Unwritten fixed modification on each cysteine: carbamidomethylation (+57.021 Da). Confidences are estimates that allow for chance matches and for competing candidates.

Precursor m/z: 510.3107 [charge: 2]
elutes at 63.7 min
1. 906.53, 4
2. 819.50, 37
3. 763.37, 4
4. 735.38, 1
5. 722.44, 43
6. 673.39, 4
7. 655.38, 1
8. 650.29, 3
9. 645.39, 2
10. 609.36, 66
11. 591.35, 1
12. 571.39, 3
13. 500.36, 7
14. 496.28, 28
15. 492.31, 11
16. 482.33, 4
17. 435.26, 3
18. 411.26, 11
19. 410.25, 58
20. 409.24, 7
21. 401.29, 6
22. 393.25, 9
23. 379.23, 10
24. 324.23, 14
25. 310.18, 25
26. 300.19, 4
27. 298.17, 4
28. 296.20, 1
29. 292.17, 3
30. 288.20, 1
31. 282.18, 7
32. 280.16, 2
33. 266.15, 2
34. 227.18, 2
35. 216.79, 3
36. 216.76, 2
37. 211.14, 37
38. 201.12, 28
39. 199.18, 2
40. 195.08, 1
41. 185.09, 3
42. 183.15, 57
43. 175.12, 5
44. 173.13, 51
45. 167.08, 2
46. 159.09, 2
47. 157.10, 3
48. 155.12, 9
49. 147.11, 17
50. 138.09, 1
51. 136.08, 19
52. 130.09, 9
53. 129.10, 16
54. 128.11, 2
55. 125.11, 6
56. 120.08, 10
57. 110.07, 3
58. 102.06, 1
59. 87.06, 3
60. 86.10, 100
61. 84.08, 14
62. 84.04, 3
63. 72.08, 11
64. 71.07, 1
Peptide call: LSPLLSVYK [0.99]
PTMs: none | Calculated mass: 1018.6063 Da | Precursor mass error: +0.6 ppm | Backbone bonds with an ion: 8 of 8 | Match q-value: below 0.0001 | Protein: Aldehyde-alcohol dehydrogenase (adhE, A0AAX1K2M4) | Location: 349-357 | Taxon: Streptococcus mutans | Precursor neutral mass: 1018.607 Da | Order not fixed by the main ion series: none
Assigned peaks:
1. 906.53, 4 <y(8)>
2. 819.50, 37 <y(7)>
3. 763.37, 4 <n/a>
4. 735.38, 1 <n/a>
5. 722.44, 43 <y(6)>
6. 673.39, 4 <int(PLLSVY)>
7. 655.38, 1 <n/a>
8. 650.29, 3 <n/a>
9. 645.39, 2 <n/a>
10. 609.36, 66 <y(5)>
11. 591.35, 1 <y(5)-H2O>
12. 571.39, 3 <n/a>
13. 500.36, 7 <n/a>
14. 496.28, 28 <y(4)>
15. 492.31, 11 <n/a>
16. 482.33, 4 <n/a>
17. 435.26, 3 <n/a>
18. 411.26, 11 <b(4)>
19. 410.25, 58 <y(7)++>
20. 409.24, 7 <y(3)>
21. 401.29, 6 <n/a>
22. 393.25, 9 <b(4)-H2O>
23. 379.23, 10 <n/a>
24. 324.23, 14 <int(PLL)>
25. 310.18, 25 <y(2)>
26. 300.19, 4 <int(LSV)>
27. 298.17, 4 <b(3)>
28. 296.20, 1 <n/a>
29. 292.17, 3 <y(2)-H2O>
30. 288.20, 1 <n/a>
31. 282.18, 7 <int(LSV-H2O)>
32. 280.16, 2 <b(3)-H2O>
33. 266.15, 2 <n/a>
34. 227.18, 2 <int(LL)>
35. 216.79, 3 <n/a>
36. 216.76, 2 <n/a>
37. 211.14, 37 <int(PL)>
38. 201.12, 28 <b(2)>
39. 199.18, 2 <int(LL-CO)>
40. 195.08, 1 <n/a>
41. 185.09, 3 <int(SP)>
42. 183.15, 57 <int(PL-CO)>
43. 175.12, 5 <n/a>
44. 173.13, 51 <a(2)>
45. 167.08, 2 <int(SP-H2O)>
46. 159.09, 2 <n/a>
47. 157.10, 3 <int(SP-CO)>
48. 155.12, 9 <n/a>
49. 147.11, 17 <y(1)>
50. 138.09, 1 <n/a>
51. 136.08, 19 <Y immonium>
52. 130.09, 9 <y(1)-NH3>
53. 129.10, 16 <y(1)-H2O>
54. 128.11, 2 <n/a>
55. 125.11, 6 <n/a>
56. 120.08, 10 <n/a>
57. 110.07, 3 <n/a>
58. 102.06, 1 <n/a>
59. 87.06, 3 <n/a>
60. 86.10, 100 <L/I immonium>
61. 84.08, 14 <K-NH3 immonium>
62. 84.04, 3 <n/a>
63. 72.08, 11 <V immonium>
64. 71.07, 1 <n/a>

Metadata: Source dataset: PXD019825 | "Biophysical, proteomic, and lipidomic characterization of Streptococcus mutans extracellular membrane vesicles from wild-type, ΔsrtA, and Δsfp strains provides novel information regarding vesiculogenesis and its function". The sample was obtained from Streptococcus mutans serotype C. Digestion was done with trypsin. Mass spectrometer used: Q Exactive HF.